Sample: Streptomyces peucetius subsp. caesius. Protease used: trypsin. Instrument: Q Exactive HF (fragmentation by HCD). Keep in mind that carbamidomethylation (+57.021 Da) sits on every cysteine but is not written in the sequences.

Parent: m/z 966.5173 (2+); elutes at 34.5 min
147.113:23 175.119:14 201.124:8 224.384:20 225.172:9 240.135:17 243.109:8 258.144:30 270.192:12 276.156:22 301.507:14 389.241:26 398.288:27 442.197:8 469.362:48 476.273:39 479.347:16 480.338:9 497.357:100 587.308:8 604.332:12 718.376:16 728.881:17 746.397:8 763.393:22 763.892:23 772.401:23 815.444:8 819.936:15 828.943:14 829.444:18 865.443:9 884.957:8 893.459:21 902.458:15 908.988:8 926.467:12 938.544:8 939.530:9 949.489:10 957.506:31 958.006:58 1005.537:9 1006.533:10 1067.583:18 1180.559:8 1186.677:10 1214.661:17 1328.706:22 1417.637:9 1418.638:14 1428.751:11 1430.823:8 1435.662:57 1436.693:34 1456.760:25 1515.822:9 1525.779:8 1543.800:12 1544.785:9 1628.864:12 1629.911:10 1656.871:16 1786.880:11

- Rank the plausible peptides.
  RIKVPGTGEEFNQSLEK (99%)

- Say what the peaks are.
  y1 147.113 | y2 276.156 | y3 389.241 | y4 476.273 | y5 604.332 | y6 718.376 | y7 865.443 | y10 1180.559 | y13 1435.662 | b2 270.192 | b3 398.288 | b4 497.357 | b9 938.544 | b10 1067.583 | b11 1214.661 | b12 1328.706 | b13 1456.760 | b13^2+ 728.881 | b14 1543.800 | b14^2+ 772.401 | b15 1656.871 | b15^2+ 828.943 | b16^2+ 893.459 | y2-18 258.144 | y5-17 587.308 | y13-17 1418.638 | b4-18 479.347 | b4-17 480.338 | b14-18 1525.779 | b14-18^2+ 763.393 | b14-17^2+ 763.892 | b15-18^2+ 819.936 | b16-17^2+ 884.957 | a4 469.362 | p-18^2+ 957.506 | p-17^2+ 958.006 | internal SL 201.124 | internal NQ 243.109 | internal PGTGE 442.197 | b15^2+ isotope 829.444

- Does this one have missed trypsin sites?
  The missed-cleavage count is 2, with no cut after R1 and K3.

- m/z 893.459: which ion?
  m/z 893.459, ion b16^2+, the first 16 residues (RIKVPGTGEEFNQSLE), charge 2+.